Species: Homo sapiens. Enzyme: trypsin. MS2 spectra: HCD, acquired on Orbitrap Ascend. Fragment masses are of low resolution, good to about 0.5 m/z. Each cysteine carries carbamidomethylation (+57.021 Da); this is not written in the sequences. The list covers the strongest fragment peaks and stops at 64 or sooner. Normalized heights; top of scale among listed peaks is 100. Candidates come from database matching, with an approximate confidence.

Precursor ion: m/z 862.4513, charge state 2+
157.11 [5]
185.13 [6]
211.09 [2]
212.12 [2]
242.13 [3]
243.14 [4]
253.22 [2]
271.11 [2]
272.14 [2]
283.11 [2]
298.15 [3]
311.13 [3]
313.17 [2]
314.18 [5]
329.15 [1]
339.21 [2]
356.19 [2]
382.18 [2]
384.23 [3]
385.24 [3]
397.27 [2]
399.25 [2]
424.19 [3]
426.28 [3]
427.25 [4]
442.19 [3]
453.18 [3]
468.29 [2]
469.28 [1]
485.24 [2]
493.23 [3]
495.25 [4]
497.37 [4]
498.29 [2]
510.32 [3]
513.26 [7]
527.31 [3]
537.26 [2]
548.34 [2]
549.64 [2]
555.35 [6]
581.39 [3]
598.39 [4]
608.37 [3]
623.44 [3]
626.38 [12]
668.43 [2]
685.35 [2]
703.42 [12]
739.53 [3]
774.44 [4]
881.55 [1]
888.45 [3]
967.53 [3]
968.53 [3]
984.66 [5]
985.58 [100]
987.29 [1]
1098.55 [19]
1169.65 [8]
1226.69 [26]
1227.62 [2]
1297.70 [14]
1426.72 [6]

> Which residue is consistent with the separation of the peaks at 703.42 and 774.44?
The separation is 71.02, consistent with alanine (A) at residue mass 71.04.

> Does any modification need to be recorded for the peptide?
Yes, modified as follows: a heavy SILAC label on R17.

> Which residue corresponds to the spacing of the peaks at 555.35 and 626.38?
With a residue mass of 71.04, alanine (A) matches the gap of 71.03.

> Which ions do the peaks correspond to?
985.58 = y(9) | 1226.69 = y(12) | 1098.55 = y(10) | 1297.70 = y(13) | 626.38 = b(7) | 703.42 = y(6) | 1169.65 = y(11) | 1426.72 = y(14) | 555.35 = b(6) | 157.11 = a(2) | 427.25 = b(4) | 774.44 = y(7) | 598.39 = a(7) | 608.37 = b(7)-H2O | 967.53 = y(9)-H2O | 888.45 = y(8) | 739.53 = b(8) | 298.15 = b(3) | 493.23 = y(9)++ | 527.31 = a(6) | 242.13 = y(2) | 1227.62 = y(12) 13C

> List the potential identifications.
ALLEAGALPNAPNSYGR[Label:13C(6)15N(4)]
Chance of being right: 0.99
Other possibilities: none found